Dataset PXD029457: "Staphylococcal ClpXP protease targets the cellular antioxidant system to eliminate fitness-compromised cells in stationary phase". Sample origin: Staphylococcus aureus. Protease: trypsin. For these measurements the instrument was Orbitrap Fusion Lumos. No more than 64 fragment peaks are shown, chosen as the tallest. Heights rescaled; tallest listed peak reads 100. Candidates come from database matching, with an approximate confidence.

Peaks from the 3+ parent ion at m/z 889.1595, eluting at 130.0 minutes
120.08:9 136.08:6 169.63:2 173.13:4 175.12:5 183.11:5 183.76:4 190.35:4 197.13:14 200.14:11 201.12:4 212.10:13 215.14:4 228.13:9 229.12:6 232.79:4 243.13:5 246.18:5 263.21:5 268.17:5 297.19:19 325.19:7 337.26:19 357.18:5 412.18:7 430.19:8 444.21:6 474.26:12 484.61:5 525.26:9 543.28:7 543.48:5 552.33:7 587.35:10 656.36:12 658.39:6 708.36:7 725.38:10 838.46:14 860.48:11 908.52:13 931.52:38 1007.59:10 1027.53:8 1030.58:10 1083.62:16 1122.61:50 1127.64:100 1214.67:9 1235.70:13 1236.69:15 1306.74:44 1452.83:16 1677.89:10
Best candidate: (+57.02)-GLDSLLSIVQMPGGIPVATTAIGAAGAK - long shot or (+57.02)-GIDSLLSIVQMPGGIPVATTAIGAAGAK - long shot
These differ only by I and L, which have the same mass.
Labelled peaks for the leading candidate:
* 1127.64 = y13
* 931.52 = y11
* 1083.62 = b10
* 838.46 = b8-H2O
* 197.13 = int. PV
* 212.10 = int. PGG
* 474.26 = y6
* 656.36 = b6
* 200.14 = a2
* 860.48 = y10
* 587.35 = y7
* 725.38 = b7-H2O
* 1030.58 = y12
* 525.26 = b5-H2O
* 228.13 = b2
* 430.19 = b4
* 325.19 = int. PGGI
* 543.28 = b5
* 412.18 = b4-H2O
* 658.39 = y8
* 229.12 = int. LD
* 268.17 = int. GIP
* 201.12 = y2-NH3